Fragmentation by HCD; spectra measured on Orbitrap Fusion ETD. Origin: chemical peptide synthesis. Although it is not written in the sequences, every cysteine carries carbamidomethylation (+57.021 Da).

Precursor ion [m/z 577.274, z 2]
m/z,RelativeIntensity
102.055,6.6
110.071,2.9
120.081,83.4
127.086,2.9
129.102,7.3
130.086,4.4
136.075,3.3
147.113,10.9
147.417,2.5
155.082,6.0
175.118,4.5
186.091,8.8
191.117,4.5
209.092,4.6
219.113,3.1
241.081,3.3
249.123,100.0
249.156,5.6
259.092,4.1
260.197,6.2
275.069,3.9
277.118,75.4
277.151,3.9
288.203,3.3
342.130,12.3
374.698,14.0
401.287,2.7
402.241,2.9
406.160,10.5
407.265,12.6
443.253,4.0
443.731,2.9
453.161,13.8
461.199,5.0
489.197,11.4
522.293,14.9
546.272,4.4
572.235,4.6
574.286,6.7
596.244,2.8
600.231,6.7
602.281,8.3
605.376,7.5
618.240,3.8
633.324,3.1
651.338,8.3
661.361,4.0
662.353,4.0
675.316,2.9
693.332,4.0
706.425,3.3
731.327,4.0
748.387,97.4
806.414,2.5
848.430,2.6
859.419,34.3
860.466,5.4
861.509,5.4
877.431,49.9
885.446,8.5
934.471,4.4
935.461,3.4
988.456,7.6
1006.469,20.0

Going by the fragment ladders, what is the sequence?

Since the precursor at m/z 577.274 has charge 2+, its neutral mass is 1152.533 Da.

We read the y series from the C-terminus, starting from water plus a proton (19.018):
y1 147.113: +128.095 = K
y2 260.197: +113.084 = L/I
y3 407.265: +147.068 = F
y4 522.293: +115.028 = D
y5 651.338: +129.045 = E
y6 748.387: +97.049 = P
y7 877.431: +129.044 = E
y8 1006.469: +129.038 = E
Gap from the last y ion to MH+: 147.07 = F

We read the b series from the N-terminus, starting from a proton (1.007):
b2 277.118: +276.111 = perhaps E + F (order unknown)
b3 406.160: +129.042 = E

Result: FEEPEDFLK, 1152.534 Da (calculated). The mass differences alone cannot distinguish L from I.

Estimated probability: 0.99
Peak annotations: 147.113: y1+, 260.197: y2+, 407.265: y3+, 522.293: y4+, 651.338: y5+, 748.387: y6+, 374.698: y6++, 877.431: y7+, 1006.469: y8+, 277.118: b2+, 406.160: b3+, 129.102: y1-H2O+, 130.086: y1-NH3+, 633.324: y5-H2O+, 859.419: y7-H2O+, 988.456: y8-H2O+, 249.123: a2+, 241.081: EE-H2O internal, 259.092: EE internal, 342.130: PED internal, 489.197: PEDF internal, 602.281: PEDFL internal, 102.055: immonium E, 120.081: immonium F